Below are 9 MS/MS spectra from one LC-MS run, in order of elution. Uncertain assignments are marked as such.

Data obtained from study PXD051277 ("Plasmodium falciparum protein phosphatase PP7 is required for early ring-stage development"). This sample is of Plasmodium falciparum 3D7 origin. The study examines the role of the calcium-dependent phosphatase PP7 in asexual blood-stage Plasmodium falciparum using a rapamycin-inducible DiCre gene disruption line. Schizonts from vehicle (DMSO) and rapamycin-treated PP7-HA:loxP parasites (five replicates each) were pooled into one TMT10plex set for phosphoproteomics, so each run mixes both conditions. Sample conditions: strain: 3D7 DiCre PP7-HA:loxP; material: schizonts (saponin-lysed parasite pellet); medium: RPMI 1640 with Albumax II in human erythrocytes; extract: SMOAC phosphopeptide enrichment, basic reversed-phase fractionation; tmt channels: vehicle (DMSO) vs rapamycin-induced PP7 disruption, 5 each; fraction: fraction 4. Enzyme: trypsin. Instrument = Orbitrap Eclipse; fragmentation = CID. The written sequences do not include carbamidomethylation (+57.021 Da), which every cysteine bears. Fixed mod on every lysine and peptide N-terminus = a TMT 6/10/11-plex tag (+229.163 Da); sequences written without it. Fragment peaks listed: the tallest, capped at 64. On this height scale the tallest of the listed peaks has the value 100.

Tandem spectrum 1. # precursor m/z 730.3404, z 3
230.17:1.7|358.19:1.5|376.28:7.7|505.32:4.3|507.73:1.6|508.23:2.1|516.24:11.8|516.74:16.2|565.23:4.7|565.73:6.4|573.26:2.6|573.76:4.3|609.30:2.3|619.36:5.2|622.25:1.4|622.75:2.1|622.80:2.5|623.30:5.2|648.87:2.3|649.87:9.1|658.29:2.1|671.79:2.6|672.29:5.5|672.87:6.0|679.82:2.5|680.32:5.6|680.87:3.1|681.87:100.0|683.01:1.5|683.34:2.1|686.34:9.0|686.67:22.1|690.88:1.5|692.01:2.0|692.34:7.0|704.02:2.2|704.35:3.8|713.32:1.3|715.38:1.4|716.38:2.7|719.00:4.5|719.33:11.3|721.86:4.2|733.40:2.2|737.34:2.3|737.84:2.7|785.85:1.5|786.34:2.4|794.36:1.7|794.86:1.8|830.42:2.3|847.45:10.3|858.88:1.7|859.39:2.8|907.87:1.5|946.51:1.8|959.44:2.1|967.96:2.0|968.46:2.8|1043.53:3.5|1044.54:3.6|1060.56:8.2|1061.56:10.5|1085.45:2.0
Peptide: REMS(ph)SNDNVNNNEK (high)
Modified residues: phosphorylation on S4; Bonds covered: 7 of 13; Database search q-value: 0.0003; Organism: Plasmodium falciparum
Fragment matches: 516.24 b7-H3PO4++ | 1061.56 y7+ isotope | 847.45 y5+ | 1060.56 y7+ | 376.28 y1+ | 565.73 b7++ isotope | 680.32 y10-NH3++ | 619.36 y3+ | 565.23 b7++ | 505.32 y2+ | 1044.54 y7-NH3+ isotope | 1043.53 y7-NH3+ | 716.38 y4-NH3+ | 573.26 b8-H3PO4++ | 622.80 b9-H3PO4++ | 679.82 b10-H3PO4++ | 830.42 y5-NH3+ | 733.40 y4+ | 622.75 b8++ isotope | 946.51 y6+ | 230.17 intact tag | 358.19 b4-H3PO4++ | 622.25 b8++ | 715.38 b4-H3PO4+

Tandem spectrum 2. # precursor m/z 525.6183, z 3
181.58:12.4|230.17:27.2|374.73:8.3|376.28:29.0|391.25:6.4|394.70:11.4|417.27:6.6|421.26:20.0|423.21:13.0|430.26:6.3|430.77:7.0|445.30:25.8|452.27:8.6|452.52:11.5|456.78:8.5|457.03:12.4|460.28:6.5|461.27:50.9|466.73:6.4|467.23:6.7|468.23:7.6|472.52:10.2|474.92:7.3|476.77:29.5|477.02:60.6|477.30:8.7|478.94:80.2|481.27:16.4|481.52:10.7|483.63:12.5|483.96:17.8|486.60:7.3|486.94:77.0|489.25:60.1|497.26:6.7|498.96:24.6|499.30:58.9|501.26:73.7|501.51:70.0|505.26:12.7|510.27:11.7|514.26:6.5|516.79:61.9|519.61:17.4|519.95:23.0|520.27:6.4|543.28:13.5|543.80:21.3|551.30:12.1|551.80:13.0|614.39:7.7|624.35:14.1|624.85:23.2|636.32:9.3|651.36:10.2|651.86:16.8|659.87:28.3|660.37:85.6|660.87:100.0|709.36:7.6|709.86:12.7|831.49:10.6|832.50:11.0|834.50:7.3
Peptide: unknown

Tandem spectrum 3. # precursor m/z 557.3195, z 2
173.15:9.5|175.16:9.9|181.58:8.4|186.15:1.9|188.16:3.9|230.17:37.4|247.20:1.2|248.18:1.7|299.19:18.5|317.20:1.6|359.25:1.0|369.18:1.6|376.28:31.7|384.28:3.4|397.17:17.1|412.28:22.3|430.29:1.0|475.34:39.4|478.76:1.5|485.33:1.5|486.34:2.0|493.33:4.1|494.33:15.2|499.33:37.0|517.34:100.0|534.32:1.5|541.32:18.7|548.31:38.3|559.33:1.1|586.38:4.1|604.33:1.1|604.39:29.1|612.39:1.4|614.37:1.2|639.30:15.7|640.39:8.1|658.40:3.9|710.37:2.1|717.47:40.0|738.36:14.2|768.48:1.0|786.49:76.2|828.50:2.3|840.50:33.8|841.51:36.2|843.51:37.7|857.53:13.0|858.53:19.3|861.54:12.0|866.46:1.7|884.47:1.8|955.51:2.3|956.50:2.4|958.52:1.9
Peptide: unknown

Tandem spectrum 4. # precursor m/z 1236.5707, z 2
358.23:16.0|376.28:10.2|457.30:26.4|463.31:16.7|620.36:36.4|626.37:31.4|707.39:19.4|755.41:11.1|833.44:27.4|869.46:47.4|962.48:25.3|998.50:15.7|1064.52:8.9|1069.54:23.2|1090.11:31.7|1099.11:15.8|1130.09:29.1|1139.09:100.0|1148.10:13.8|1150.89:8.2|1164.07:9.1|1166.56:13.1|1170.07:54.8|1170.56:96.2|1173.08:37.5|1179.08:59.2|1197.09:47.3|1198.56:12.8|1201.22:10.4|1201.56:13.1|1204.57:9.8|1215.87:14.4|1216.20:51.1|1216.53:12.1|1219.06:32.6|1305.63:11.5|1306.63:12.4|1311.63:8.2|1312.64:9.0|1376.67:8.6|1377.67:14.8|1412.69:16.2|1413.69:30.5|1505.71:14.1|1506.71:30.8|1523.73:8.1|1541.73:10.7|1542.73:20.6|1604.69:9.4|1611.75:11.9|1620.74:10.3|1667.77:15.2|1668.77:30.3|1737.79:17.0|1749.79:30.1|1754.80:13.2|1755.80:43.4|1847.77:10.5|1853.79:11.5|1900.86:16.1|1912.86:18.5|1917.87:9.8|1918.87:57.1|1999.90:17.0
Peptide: QVYSGS(ph)ETQNAENEYSK (very high)
Modified residues: phosphorylation on S6; Bonds covered: 14 of 16; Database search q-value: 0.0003; Organism: Plasmodium falciparum
Fragment matches: 869.46 y5+ | 620.36 b3+ | 626.37 y3+ | 1668.77 y13-H3PO4+ isotope | 833.44 b6-H3PO4+ | 457.30 b2+ | 962.48 b7-H3PO4+ | 1069.54 y7+ | 707.39 b4+ | 463.31 y2+ | 1412.69 y10+ | 358.23 b1+ | 998.50 y6+ | 1667.77 y13-H3PO4+ | 1505.71 b12-H3PO4+ | 1754.80 y14-H3PO4+ | 1166.56 y8-NH3+ | 1306.63 b10-H3PO4+ isotope | 1305.63 b10-H3PO4+ | 755.41 y4+ | 1541.73 y11+ | 376.28 y1+ | 1917.87 y15-H3PO4+ | 1312.64 y9+ isotope | 1376.67 b11-H3PO4+ | 1311.63 y9+ | 1523.73 y11-H2O+

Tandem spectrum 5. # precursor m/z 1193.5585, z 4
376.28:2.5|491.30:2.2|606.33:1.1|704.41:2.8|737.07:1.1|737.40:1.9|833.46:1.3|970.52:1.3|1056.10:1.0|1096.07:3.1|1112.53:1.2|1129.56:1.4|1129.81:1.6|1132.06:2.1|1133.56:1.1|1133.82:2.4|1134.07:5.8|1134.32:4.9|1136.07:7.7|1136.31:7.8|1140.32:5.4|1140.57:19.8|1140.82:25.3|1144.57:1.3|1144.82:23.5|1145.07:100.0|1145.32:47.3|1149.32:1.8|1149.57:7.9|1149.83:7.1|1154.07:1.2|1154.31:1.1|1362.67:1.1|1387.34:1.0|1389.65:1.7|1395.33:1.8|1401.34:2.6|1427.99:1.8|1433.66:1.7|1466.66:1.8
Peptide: TS(ph)EENINYNSNNSNENSVQDKKS(ph)VEEHNIDDK (very low); else TS(ph)EENINYNSNNSNENS(ph)VQDKKSVEEHNIDDK (very low); else TS(ph)EENINYNSNNS(ph)NENSVQDKKSVEEHNIDDK (very low); else TS(ph)EENINYNS(ph)NNSNENSVQDKKSVEEHNIDDK (very low)
Fragment matches (top candidate): 376.28 y1+ | 491.30 y2+ | 737.40 y12+++ isotope | 833.46 y5+ | 970.52 y6+ | 737.07 y12+++ | 606.33 y3+

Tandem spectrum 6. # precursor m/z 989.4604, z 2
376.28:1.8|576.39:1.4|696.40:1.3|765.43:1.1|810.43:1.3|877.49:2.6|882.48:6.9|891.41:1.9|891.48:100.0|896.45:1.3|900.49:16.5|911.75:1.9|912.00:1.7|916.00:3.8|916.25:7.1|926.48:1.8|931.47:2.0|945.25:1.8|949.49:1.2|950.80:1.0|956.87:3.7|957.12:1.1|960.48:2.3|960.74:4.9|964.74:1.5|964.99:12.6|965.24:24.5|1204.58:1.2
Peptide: RYFS(ph)NS(ph)EESIK (high)
Modified residues: phosphorylation on S4 and phosphorylation on S6; Bonds covered: 3 of 10; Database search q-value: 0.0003; Organism: Plasmodium falciparum
Fragment matches: 376.28 y1+ | 576.39 y3+ | 696.40 b3+ | 765.43 b4-H3PO4+

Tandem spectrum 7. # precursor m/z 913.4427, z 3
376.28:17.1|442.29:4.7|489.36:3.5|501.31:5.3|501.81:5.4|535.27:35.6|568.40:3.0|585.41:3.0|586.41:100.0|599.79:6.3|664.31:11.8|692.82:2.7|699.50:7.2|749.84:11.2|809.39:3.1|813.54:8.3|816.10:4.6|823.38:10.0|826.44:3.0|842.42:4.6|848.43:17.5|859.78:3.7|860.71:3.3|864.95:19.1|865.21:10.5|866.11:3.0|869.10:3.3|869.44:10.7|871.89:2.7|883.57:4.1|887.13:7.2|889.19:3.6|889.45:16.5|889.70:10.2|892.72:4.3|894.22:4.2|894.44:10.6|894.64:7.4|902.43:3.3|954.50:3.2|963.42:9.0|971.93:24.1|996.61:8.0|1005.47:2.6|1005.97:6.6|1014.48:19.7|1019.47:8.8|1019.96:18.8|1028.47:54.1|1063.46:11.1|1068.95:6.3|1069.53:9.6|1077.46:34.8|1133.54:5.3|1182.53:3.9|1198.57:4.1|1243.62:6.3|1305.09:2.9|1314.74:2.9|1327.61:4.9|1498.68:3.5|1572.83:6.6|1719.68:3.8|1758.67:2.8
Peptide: unknown

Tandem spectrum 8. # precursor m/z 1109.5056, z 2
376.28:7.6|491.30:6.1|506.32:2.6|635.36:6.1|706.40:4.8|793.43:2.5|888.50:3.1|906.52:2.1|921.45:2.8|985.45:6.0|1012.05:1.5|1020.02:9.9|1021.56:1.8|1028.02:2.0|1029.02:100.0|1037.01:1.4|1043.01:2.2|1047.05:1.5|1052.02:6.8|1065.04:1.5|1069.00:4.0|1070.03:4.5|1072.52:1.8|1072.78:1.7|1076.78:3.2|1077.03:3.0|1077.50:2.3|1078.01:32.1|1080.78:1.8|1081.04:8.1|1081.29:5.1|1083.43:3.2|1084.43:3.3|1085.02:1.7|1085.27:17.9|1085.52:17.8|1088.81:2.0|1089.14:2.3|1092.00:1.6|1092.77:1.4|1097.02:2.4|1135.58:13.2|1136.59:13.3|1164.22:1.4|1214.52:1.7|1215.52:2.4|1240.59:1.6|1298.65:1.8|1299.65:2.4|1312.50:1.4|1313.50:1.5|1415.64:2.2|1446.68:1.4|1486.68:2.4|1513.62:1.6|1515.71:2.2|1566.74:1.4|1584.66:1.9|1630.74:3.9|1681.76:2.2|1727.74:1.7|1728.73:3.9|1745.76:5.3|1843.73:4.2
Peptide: YLEASINDYM(ox)S(ph)DDK (very high)
Modified residues: oxidation on M10 and phosphorylation on S11; Bonds covered: 9 of 13; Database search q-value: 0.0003; Organism: Plasmodium falciparum
Fragment matches: 1136.59 b8+ isotope | 1135.58 b8+ | 376.28 y1+ | 491.30 y2+ | 635.36 b3+ | 985.45 y6-H3PO4+ | 706.40 b4+ | 1084.43 y6+ isotope | 1083.43 y6+ | 888.50 b6-H2O+ | 506.32 b2+ | 793.43 b5+ | 1215.52 y8-H3PO4+ isotope | 1299.65 b9+ isotope | 1077.50 precursor-CH4SO++ | 906.52 b6+ | 1298.65 b9+ | 1214.52 y8-H3PO4+ | 1313.50 y8+ isotope | 1312.50 y8+

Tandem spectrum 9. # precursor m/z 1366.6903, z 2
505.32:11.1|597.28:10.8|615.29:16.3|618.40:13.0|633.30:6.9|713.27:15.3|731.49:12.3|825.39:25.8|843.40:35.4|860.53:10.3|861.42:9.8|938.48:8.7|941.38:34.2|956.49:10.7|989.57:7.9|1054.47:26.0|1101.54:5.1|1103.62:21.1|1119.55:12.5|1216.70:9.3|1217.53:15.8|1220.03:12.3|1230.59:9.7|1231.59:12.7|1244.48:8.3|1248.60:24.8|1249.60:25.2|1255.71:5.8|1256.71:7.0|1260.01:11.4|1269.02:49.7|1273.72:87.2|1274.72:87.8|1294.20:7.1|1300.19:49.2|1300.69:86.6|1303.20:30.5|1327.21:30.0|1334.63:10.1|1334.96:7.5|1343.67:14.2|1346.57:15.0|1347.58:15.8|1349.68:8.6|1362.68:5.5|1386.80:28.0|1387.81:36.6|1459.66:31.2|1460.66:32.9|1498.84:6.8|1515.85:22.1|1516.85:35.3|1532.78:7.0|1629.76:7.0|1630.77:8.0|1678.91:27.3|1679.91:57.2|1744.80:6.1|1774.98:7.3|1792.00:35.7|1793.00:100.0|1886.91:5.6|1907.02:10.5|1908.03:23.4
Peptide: SS(ph)NDLDIYEIGLNEELLEK (low); else S(ph)SNDLDIYEIGLNEELLEK (low)
Organism: Plasmodium falciparum
Fragment matches (top candidate): 1274.72 y9+ isotope | 1273.72 y9+ | 1387.81 y10+ isotope | 1792.00 y13+ | 843.40 b6-H3PO4+ | 1516.85 y11+ isotope | 941.38 b6+ | 1460.66 b10+ isotope | 1459.66 b10+ | 1386.80 y10+ | 1678.91 y12+ | 1054.47 b7+ | 1249.60 b9-H3PO4+ isotope | 1248.60 b9-H3PO4+ | 1908.03 y14+ isotope | 1515.85 y11+ | 1103.62 y7+ | 615.29 b4-H3PO4+ | 1217.53 b8+ | 1347.58 b9+ isotope | 713.27 b4+ | 1346.57 b9+ | 618.40 y3+ | 1119.55 b8-H3PO4+ | 731.49 y4+ | 505.32 y2+ | 956.49 b7-H3PO4+ | 1907.02 y14+ | 860.53 y5+ | 1216.70 y8+ | 1630.77 b12+ isotope | 989.57 y6+ | 1774.98 y13-NH3+ | 1256.71 y9-H2O+ isotope | 1629.76 b12+ | 1255.71 y9-H2O+